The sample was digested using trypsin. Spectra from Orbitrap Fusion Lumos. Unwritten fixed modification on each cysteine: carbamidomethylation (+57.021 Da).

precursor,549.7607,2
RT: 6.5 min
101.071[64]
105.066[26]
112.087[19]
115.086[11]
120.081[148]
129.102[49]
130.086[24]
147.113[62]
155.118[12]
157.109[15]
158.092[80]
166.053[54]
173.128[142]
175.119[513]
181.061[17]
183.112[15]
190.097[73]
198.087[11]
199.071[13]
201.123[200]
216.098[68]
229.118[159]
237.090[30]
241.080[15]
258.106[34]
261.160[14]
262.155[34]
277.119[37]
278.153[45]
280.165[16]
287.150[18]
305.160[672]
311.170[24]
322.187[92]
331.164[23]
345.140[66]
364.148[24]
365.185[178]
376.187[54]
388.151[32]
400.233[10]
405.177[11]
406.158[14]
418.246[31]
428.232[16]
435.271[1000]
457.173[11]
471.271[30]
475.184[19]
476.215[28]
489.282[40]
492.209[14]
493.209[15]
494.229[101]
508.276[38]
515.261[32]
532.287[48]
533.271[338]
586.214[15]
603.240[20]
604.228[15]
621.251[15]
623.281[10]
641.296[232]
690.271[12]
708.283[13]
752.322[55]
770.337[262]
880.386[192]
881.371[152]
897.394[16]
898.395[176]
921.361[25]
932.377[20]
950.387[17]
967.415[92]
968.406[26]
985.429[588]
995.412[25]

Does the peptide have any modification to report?
Nope.

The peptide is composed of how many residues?
9 residues in total.

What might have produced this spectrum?
ISQEFESMK
Match confidence: 0.99

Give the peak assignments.
y1 147.113, y2 278.153, y3 365.185, y4 494.229, y5 641.296, y6 770.337, y7 898.395, y8 985.429, b2 201.123, y1-H2O 129.102, y1-NH3 130.086, y4-H2O 476.215, y5-H2O 623.281, y6-H2O 752.322, y7-H2O 880.386, y7-NH3 881.371, y8-H2O 967.415, y8-NH3 968.406, b2-H2O 183.112, b3-H2O 311.170, a2 173.128, internal SQE 345.140, internal FES 364.148, internal EFE-H2O 388.151, internal QEF 405.177, internal EFE 406.158, internal SQEF 492.209, immonium Q 101.071, immonium F 120.081

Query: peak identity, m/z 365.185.
m/z: 365.185 | Ion: y3 | Description: the last 3 residues (SMK), charge 1+